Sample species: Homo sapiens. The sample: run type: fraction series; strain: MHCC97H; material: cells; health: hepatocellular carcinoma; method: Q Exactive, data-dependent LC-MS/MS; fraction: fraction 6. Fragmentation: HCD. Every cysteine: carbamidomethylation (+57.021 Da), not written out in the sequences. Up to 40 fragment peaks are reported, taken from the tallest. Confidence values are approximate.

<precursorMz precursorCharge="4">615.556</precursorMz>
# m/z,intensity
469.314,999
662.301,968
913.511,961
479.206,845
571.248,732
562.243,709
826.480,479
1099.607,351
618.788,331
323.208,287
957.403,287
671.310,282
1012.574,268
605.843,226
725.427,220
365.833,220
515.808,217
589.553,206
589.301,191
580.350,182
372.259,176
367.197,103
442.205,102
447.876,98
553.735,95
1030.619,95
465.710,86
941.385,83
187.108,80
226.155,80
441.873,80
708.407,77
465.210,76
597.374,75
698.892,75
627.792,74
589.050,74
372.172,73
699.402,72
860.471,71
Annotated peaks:
372.259: y3
469.314: y4
597.374: y5
725.427: y6
826.480: y7
913.511: y8
1012.574: y9
1099.607: y10
698.892: y13 2+
580.350: y5-NH3
708.407: y6-NH3
323.208: int PPK
Sequence: [+42.0106]-M[+15.9949]ETTHSFGNPSISVSTQQPPKK
Est. probability: 90%
Competing matches: nothing close
Modified residues: acetylation on the N-terminus and oxidation on M1
Explained intensity: 39%
Backbone bonds with an ion: 9 of 21
From protein: Lipoma-preferred partner (LPP, Q93052)
Residues: 23-44
Taxon: Homo sapiens